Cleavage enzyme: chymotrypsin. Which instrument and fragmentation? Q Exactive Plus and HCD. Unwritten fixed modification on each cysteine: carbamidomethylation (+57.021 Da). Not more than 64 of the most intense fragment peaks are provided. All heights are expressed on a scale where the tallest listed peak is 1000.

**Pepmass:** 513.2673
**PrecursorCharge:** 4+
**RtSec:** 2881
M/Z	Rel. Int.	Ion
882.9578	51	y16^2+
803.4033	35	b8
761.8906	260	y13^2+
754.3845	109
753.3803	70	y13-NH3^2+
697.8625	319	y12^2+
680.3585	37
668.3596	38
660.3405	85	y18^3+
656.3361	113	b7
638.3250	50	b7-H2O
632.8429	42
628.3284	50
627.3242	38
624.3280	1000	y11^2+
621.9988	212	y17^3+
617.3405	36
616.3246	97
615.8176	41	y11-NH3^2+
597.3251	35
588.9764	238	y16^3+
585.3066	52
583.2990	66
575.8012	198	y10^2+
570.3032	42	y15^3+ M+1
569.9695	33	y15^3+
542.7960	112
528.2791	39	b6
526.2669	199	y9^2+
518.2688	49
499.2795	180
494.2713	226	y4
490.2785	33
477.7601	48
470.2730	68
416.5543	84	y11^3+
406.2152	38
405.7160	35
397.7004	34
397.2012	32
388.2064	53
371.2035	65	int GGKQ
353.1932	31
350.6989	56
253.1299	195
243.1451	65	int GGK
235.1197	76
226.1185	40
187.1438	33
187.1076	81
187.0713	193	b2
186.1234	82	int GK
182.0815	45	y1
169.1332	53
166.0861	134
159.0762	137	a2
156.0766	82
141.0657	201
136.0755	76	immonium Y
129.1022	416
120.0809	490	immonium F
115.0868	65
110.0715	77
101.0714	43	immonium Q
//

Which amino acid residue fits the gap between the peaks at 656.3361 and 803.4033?
Difference 147.0672, in line with phenylalanine (F) (residue mass 147.0684).

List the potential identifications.
ADVGGKQFPVTRGQDVGRY, probability 0.99

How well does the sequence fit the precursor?
The error is +0.4 ppm, given a calculated m/z of 513.2671.